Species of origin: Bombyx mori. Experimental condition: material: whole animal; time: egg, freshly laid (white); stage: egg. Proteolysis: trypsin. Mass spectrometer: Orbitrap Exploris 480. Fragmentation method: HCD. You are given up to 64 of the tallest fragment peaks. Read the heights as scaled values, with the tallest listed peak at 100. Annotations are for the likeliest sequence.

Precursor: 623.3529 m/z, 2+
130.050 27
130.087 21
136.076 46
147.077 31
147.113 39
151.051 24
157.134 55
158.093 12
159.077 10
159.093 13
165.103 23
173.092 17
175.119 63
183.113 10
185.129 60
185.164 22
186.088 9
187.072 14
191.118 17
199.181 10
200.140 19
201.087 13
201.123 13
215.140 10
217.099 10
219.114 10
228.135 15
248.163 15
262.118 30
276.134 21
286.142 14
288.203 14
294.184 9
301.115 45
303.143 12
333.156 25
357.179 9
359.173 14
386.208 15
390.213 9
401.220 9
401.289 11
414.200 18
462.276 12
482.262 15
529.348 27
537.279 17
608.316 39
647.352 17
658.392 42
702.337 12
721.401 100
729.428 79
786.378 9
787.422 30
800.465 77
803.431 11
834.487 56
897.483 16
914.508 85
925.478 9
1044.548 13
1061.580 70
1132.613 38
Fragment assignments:
m/z 175.119: y1 +R
m/z 288.203: y2 +L
m/z 401.289: y3 +L
m/z 529.348: y4 +Q
m/z 658.392: y5 +E
m/z 729.428: y6 +A
m/z 800.465: y7 +A
m/z 914.508: y8 +N
m/z 1061.580: y9 +F
m/z 1132.613: y10 +A
m/z 185.129: b2 +IA
m/z 158.093: y1-NH3
m/z 897.483: y8-NH3
m/z 1044.548: y9-NH3
m/z 157.134: a2
m/z 333.156: internal AFN
Putative peptide: IAFNAAEQLLR
Confidence in the match: 99%
PTMs: none
Formula: C56H92N16O16
Precursor mass error: +2.8 ppm
Explained intensity: 41%
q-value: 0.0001
Neutral mass: 1244.691 Da
Stretches of unproven order: none
Another precursor seems to contribute: GENLILAFSQR (2+), giving b2 187.072, b3 301.115, y3 390.213, b4 414.200, y4 537.279, y5 608.316, y6 721.401, y7 834.487